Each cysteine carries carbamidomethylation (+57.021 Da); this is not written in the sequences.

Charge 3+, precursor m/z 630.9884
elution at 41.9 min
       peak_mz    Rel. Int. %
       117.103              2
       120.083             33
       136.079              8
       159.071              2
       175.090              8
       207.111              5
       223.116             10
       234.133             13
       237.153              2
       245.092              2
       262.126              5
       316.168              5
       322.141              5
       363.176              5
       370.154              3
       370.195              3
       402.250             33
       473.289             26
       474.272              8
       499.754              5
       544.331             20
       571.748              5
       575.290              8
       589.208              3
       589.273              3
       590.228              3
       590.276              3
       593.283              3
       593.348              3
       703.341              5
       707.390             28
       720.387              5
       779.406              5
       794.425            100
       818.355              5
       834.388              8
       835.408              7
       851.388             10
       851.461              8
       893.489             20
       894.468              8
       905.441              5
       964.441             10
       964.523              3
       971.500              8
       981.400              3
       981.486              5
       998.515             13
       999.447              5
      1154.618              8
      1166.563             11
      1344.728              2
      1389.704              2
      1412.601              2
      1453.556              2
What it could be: {"NFGGTFLNFVSYAAGAVR": "90%"}
PTMs: none
Formula: C88H127N23O24
Calculated monoisotopic mass: 1889.9424 Da
Share of listed intensity explained: 59%
Cleavages seen: 8 of 17
Peaks accounted for: [(794.43, "y8"), (120.08, "imm(F)"), (402.25, "y4"), (707.39, "y7"), (473.29, "y5"), (544.33, "y6"), (893.49, "y9"), (1166.56, "b11-H2O"), (136.08, "imm(Y)"), (834.39, "b8-NH3"), (1154.62, "y11"), (262.13, "b2"), (322.14, "internal SYA"), (245.09, "b2-NH3")]

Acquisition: Sample details: organism: Schwanniomyces etchellsii; strain: CECT 11406; material: yeast cells. Digestion was done with trypsin. Instrument = TripleTOF 6600+.